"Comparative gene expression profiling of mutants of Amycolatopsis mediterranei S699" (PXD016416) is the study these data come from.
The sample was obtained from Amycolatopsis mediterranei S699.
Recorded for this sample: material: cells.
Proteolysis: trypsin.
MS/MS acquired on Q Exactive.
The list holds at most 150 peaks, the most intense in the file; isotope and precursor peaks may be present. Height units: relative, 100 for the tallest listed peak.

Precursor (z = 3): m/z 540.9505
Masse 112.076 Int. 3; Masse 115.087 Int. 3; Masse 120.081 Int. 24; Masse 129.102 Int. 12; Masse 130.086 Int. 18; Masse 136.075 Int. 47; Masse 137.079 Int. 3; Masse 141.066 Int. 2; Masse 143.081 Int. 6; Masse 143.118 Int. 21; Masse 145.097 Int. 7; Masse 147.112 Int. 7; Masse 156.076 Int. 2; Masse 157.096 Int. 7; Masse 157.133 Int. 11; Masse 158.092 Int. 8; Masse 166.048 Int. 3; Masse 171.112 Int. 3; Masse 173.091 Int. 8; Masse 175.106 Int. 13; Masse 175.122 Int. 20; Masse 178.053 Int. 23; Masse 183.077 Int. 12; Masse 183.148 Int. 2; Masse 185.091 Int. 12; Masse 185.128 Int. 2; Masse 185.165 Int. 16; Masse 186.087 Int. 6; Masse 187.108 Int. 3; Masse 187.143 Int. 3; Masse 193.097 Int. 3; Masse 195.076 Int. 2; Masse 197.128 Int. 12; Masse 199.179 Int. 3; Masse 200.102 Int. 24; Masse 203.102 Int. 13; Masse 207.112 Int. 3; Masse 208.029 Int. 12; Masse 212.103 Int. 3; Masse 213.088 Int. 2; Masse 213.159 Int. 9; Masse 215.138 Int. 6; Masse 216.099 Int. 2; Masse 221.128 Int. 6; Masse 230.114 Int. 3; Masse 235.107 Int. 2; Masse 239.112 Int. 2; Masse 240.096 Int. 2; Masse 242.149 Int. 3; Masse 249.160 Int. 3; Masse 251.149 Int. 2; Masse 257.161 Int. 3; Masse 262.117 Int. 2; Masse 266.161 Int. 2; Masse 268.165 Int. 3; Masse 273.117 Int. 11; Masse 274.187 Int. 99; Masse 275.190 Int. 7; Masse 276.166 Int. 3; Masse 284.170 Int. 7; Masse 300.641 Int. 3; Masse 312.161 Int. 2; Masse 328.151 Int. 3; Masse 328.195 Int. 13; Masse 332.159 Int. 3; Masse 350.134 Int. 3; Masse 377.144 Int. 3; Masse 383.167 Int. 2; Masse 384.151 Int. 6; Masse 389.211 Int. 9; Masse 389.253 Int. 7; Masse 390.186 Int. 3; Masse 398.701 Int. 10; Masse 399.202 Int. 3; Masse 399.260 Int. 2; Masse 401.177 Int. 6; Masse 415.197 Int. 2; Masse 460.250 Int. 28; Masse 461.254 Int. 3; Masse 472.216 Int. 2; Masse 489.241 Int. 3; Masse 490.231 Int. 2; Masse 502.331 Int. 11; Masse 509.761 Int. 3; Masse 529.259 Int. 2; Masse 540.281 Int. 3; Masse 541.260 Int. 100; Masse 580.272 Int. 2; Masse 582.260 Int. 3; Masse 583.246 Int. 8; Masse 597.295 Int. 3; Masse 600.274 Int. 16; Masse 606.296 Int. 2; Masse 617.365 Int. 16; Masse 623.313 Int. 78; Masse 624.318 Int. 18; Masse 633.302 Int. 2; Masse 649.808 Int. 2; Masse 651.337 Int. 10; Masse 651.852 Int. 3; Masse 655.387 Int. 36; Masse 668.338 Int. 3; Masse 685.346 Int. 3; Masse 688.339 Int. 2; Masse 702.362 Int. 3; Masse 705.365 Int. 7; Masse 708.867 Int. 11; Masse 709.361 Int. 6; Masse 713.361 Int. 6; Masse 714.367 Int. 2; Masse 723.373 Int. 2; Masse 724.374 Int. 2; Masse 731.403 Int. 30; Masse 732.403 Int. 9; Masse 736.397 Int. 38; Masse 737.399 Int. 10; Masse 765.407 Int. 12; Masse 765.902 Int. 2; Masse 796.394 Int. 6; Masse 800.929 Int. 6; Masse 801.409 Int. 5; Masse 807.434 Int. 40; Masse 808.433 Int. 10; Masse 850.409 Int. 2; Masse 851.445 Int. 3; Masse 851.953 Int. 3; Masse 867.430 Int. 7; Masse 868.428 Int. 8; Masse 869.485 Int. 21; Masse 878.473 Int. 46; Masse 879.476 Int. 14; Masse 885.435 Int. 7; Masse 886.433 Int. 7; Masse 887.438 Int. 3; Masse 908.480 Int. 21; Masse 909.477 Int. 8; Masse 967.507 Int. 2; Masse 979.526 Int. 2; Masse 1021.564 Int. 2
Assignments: 136.075 (imm Y), 137.079 (imm Y 13C), 145.097 (internal TA-CO), 157.133 (internal AI-CO), 158.092 (y1-NH3), 173.091 (internal TA), 183.077 (b2-NH3), 185.128 (internal AI), 186.087 (internal GQ), 187.143 (internal LT-CO), 197.128 (internal LT-H2O), 200.102 (b2), 207.112 (internal YA-CO), 215.138 (internal LT), 216.099 (internal QS), 235.107 (internal YA), 242.149 (internal QL), 257.161 (y2-NH3), 273.117 (internal QSG), 274.187 (y2), 275.190 (y2 13C), 312.161 (y5++), 350.134 (internal YAD), 389.211 (y3), 399.260 (internal LTAI), 401.177 (internal QQSG), 415.197 (b4), 460.250 (y4), 461.254 (y4 13C), 472.216 (b5), 582.260 (b6-H2O), 583.246 (b6-NH3), 600.274 (b6), 623.313 (y5), 624.318 (y5 13C), 702.362 (y13-H2O++), 713.361 (b7), 714.367 (b7 13C), 736.397 (y6), 737.399 (y6 13C), 796.394 (b8-H2O), 807.434 (y7), 808.433 (y7 13C), 867.430 (b9-H2O), 885.435 (b9), 886.433 (b9 13C), 887.438 (b9 13C2), 908.480 (y8), 909.477 (y8 13C), 1021.564 (y9)
Suggested sequence: AQQSGQLTAIYADVR
Match confidence: very high
Mods: none
Formula: C69H113N21O24
Theoretical neutral mass: 1619.8267 Da
Error: +1.8 ppm
Explained intensity: 46%
Bond coverage: 11 of 14
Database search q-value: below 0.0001
From protein: Trigger factor (tig, A0A9R0UC52)
Observed mass: 1619.830 Da
Residues whose order the peaks leave open: A1-Q2, Q3-S4, V14-R15
Probable co-eluting peptide: TTFNDILTR, 2+, precursor 540.79. Ions: 203.102 (b2), 276.166 (y2), 389.253 (y3), 502.331 (y4), 617.365 (y5), 731.403 (y6), 878.473 (y7)